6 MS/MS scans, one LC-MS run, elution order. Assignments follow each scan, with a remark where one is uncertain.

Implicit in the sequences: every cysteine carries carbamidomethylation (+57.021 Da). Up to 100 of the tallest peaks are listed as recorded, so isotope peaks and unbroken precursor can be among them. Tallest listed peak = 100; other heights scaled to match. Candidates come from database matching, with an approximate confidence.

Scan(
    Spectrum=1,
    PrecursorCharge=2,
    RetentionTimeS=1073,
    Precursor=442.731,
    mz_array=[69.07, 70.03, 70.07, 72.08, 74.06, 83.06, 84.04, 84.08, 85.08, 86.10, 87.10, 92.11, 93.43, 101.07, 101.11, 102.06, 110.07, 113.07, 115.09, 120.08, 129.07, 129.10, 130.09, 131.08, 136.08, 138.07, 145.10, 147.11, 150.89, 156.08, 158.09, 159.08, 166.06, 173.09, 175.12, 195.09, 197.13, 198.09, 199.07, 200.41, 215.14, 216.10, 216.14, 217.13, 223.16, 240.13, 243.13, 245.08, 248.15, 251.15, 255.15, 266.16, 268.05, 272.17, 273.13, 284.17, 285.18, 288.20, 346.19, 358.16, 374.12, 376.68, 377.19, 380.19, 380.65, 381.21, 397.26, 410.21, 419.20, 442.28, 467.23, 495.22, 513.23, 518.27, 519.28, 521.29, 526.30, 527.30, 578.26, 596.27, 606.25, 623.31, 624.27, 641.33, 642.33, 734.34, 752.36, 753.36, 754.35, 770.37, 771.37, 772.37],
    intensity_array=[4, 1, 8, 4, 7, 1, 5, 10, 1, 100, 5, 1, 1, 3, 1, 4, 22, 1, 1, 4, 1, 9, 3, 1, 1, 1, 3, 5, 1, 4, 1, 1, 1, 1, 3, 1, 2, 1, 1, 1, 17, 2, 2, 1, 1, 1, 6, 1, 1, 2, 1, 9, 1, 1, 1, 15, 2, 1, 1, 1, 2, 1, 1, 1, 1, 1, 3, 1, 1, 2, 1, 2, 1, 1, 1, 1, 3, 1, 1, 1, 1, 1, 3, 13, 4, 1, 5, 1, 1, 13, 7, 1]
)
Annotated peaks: 84.04 (imm(E-H2O)) | 84.08 (imm(K-NH3)) | 85.08 (imm(K-NH3) 13C) | 86.10 (imm(L/I)) | 87.10 (imm(L/I) 13C) | 101.11 (imm(K)) | 102.06 (imm(E)) | 110.07 (imm(H)) | 129.10 (y1-H2O) | 130.09 (y1-NH3) | 147.11 (y1) | 215.14 (a2) | 216.14 (a2 13C) | 223.16 (internal IH-CO) | 243.13 (b2) | 245.08 (internal ED) | 251.15 (internal IH) | 266.16 (y2-H2O) | 284.17 (y2) | 285.18 (y2 13C) | 358.16 (b3) | 374.12 (internal EDE) | 376.68 (y6-H2O++) | 377.19 (y6-H2O++ 13C) | 380.19 (internal EIH) | 397.26 (y3) | 495.22 (internal DEIH) | 526.30 (y4) | 527.30 (y4 13C) | 623.31 (y5-H2O) | 641.33 (y5) | 642.33 (y5 13C) | 752.36 (y6-H2O) | 753.36 (y6-H2O 13C) | 770.37 (y6) | 771.37 (y6 13C) | 772.37 (y6 13C2)
Interpretation: IEDEIHK with an M+1 precursor, probability 99%
Mods: none | Order taken from the database: none

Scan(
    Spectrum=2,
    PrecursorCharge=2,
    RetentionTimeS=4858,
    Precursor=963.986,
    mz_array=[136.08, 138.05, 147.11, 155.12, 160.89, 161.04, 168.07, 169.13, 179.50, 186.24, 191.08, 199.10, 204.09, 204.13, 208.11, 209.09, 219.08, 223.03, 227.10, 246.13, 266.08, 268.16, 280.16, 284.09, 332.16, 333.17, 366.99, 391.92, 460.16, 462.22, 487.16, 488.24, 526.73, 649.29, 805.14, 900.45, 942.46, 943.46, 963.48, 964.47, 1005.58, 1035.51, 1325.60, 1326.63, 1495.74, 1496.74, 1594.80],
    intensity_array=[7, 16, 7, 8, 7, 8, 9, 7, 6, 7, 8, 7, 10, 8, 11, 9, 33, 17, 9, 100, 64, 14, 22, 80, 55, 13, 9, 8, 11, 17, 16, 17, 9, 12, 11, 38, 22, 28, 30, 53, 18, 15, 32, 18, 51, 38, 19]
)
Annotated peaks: 147.11 (y1) | 191.08 (a2) | 204.13 (y2) | 219.08 (b2) | 268.16 (b3-CH4SO) | 332.16 (b3) | 333.17 (b3 13C) | 462.22 (y4) | 488.24 (b5) | 963.48 (p++) | 1495.74 (y14) | 1496.74 (y14 13C) | 1594.80 (y15)
Interpretation: M[Oxidation]ALVGLGVDHDQLVEEGK with an M+1 precursor, probability 90%
Mods: oxidation on M1 | Order taken from the database: M1-A2, L6-V14

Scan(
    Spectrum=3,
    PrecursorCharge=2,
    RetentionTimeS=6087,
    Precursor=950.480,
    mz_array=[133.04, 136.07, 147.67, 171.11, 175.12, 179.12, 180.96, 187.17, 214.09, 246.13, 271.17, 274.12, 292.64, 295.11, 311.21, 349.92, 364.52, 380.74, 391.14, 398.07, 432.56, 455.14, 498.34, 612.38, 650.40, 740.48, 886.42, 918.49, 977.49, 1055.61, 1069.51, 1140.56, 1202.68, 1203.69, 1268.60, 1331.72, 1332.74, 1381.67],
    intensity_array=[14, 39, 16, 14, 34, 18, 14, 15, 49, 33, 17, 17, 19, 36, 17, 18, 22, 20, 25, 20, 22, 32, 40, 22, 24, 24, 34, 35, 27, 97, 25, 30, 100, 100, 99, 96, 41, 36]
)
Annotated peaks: 133.04 (imm(C(cam))) | 175.12 (y1) | 271.17 (y2-NH3) | 295.11 (b2) | 391.14 (b3-CH4SO) | 455.14 (b3) | 498.34 (y4) | 612.38 (y5) | 740.48 (y6) | 1055.61 (y9) | 1202.68 (y10) | 1203.69 (y10 13C) | 1331.72 (y11)
Interpretation: FM[Oxidation]CLEFSEVKNPLLR with an M+1 precursor, probability 99%
Mods: oxidation on M2 | Order taken from the database: F1-M2, S7-V9, P12-L14

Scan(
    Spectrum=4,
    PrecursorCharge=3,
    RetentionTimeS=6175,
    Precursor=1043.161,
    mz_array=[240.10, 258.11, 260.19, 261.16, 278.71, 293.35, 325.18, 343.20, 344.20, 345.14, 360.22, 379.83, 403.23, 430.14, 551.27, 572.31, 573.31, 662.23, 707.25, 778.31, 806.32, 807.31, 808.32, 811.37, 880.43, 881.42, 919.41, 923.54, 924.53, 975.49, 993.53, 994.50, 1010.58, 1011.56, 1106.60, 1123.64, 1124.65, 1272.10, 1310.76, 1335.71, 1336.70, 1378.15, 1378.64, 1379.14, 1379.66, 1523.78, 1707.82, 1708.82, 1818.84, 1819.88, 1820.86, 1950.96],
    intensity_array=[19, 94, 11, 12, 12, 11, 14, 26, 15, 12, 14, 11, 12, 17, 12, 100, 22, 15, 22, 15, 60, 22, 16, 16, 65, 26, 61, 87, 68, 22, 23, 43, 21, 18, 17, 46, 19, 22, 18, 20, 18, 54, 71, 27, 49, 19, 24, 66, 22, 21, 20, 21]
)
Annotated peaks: 240.10 (b3-H2O) | 258.11 (b3) | 261.16 (y2) | 343.20 (y3-NH3) | 360.22 (y3) | 430.14 (internal PDGC) | 572.31 (y5) | 573.31 (y5 13C) | 707.25 (internal PDGCYN) | 880.43 (y8) | 881.42 (y8 13C) | 975.49 (y19++) | 993.53 (y9) | 1106.60 (y10) | 1272.10 (y24++) | 1335.71 (y13) | 1336.70 (y13 13C) | 1378.15 (y26++) | 1378.64 (y26++ 13C) | 1379.14 (y26++ 13C2) | 1707.82 (y17) | 1708.82 (y17 13C) | 1818.84 (y18-H2O) | 1819.88 (y18-NH3) | 1820.86 (y18-NH3 13C)
Interpretation: EAGLPDGCYNVIQ[Deamidated]GEGETGALLGNHPDVNK with an M+2 precursor, probability 60% / EAGLPDGCYN[Deamidated]VIQGEGETGALLGNHPDVNK with an M+2 precursor, probability 30%

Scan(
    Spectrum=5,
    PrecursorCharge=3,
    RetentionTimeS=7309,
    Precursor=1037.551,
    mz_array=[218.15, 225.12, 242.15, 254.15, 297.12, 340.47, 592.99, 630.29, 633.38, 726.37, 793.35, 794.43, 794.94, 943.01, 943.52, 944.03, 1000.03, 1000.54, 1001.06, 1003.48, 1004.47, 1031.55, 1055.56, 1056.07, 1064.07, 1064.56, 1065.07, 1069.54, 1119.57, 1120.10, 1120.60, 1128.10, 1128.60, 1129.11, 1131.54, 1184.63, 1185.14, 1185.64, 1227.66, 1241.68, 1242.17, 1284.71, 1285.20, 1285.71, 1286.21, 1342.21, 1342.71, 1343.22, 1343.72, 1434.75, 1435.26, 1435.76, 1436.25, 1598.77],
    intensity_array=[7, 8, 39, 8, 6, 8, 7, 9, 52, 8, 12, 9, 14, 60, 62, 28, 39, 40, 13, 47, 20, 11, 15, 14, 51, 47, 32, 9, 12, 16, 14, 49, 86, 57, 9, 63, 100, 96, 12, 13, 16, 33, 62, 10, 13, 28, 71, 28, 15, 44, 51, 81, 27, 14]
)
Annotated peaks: 225.12 (b2-NH3) | 242.15 (b2) | 633.38 (y5) | 794.43 (y14++) | 794.94 (y14++ 13C) | 943.01 (y17++) | 943.52 (y17++ 13C) | 944.03 (y17++ 13C2) | 1000.03 (y18++) | 1000.54 (y18++ 13C) | 1031.55 (y9) | 1055.56 (y19-NH3++) | 1056.07 (y19-NH3++ 13C) | 1064.07 (y19++) | 1064.56 (y19++ 13C) | 1065.07 (y19++ 13C2) | 1119.57 (y20-NH3++) | 1128.10 (y20++) | 1128.60 (y20++ 13C) | 1129.11 (y20++ 13C2) | 1184.63 (y21++) | 1185.14 (y21++ 13C) | 1185.64 (y21++ 13C2) | 1227.66 (y11) | 1284.71 (y23++) | 1285.20 (y23++ 13C) | 1285.71 (y23++ 13C2) | 1286.21 (y23++ 13C3) | 1342.21 (y24++) | 1342.71 (y24++ 13C) | 1343.22 (y24++ 13C2) | 1343.72 (y24++ 13C3) | 1434.75 (y26++) | 1435.26 (y26++ 13C) | 1435.76 (y26++ 13C2) | 1436.25 (y26++ 13C3)
Interpretation: LQGQDSLLQQNPSLGFRPVPSVDMTLIR with an M+1 precursor, probability 85% / something else, probability 15%
Mods: none | Order taken from the database: L1-Q2, G3-Q4, S6-L7, P12-L14, G15-R17, P18-V19, P20-D23, M24-R28

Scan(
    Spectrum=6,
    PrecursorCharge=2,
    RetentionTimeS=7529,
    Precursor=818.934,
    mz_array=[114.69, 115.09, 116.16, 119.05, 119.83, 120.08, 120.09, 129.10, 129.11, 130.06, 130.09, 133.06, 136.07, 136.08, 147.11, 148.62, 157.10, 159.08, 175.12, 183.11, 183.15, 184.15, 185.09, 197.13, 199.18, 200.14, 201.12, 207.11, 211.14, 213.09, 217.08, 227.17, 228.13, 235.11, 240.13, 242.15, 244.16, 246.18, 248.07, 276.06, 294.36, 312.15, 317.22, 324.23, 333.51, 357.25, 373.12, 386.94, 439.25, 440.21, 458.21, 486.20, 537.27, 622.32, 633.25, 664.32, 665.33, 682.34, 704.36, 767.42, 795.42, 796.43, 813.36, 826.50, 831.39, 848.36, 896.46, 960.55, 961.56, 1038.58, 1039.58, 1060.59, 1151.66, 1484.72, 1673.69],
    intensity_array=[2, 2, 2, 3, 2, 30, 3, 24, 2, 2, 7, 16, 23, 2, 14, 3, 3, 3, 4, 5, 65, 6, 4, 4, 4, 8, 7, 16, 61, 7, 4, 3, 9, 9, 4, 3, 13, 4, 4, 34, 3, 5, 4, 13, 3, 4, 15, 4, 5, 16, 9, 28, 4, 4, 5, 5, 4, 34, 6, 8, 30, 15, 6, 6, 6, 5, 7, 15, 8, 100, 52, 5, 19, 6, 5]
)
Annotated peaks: 129.10 (y1-H2O) | 130.09 (y1-NH3) | 147.11 (y1) | 244.16 (y2) | 248.07 (a2) | 276.06 (b2) | 312.15 (internal PDV) | 324.23 (internal PII) | 357.25 (y3) | 373.12 (b3) | 439.25 (internal IIPD) | 440.21 (internal PDVQ) | 458.21 (a4) | 486.20 (b4) | 682.34 (internal PDVQLQ[Deamidated]) | 826.50 (y7) | 1038.58 (y9) | 1039.58 (y9 13C) | 1151.66 (y10)
Interpretation: DCPIIPDVQLQ[Deamidated]LPK, probability 50% / DCPIIPDVQ[Deamidated]LQLPK, probability 45%
The peaks do not settle the modification site.

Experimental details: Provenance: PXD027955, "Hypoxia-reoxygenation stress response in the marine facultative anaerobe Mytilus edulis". The sample originates from Mytilus edulis. Recorded for this sample: material: digestive gland mitochondria; extract: phosphoprotein enrichment; treatment: normoxic control. Protease for the digest: trypsin. These spectra were measured on Q Exactive.